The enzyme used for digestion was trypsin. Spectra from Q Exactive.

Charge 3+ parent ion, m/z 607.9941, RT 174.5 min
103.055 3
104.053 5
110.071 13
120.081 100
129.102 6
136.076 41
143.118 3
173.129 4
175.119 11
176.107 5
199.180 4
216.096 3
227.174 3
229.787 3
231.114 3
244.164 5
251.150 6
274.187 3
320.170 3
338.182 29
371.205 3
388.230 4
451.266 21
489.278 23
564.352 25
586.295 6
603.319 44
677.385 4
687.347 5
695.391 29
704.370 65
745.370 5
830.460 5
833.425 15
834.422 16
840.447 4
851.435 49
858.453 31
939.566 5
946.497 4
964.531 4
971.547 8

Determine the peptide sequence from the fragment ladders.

The precursor has m/z 607.9941 and charge 3+, which gives a neutral mass of 1820.960 Da.

y ladder from the C-terminus, baseline water + proton = 19.018:
y1 175.119: +156.101 = R
y2 274.187: +99.068 = V
y3 388.230: +114.043 = N
y4 489.278: +101.048 = T
y5 603.319: +114.041 = N
y6 704.370: +101.051 = T
y7 851.435: +147.065 = F
Subtracting the last y ion from MH+: 970.53 = a gap of unknown composition

b series, N-terminal residue first, counted from a proton (1.007):
b? 338.182: +337.175 = a gap of unknown composition
b? 451.266: +113.084 = L/I
b? 564.352: +113.086 = L/I
b? 695.391: +131.039 = M
b? 858.453: +163.062 = Y
b? 971.547: +113.094 = L/I

So far the sequence reads [337.175]LLMYLFTNTNVR, with masses in place of the unread parts. L is written for L/I.

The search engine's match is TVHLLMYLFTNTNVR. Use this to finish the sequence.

337.175 Da is TVH, whose residues add up to 337.175.
Peptide mass: 1820.961 Da (calculated).

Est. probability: 0.99
Assignments: y1 +R at 175.119, y2 +V at 274.187, y3 +N at 388.230, y4 +T at 489.278, y5 +N at 603.319, y6 +T at 704.370, y7 +F at 851.435, b3 +TVH at 338.182, b4 +L at 451.266, b5 +L at 564.352, b6 +M at 695.391, b7 +Y at 858.453, b8 +L at 971.547, y3-NH3 at 371.205, y5-NH3 at 586.295, y6-NH3 at 687.347, y7-H2O at 833.425, b3-H2O at 320.170, b6-H2O at 677.385, b7-H2O at 840.447, a2 at 173.129, a7 at 830.460, int LL-CO at 199.180, int TN at 216.096, int LL at 227.174, int HL at 251.150, M immonium at 104.053, H immonium at 110.071, F immonium at 120.081, Y immonium at 136.076, y7-H2O 13C at 834.422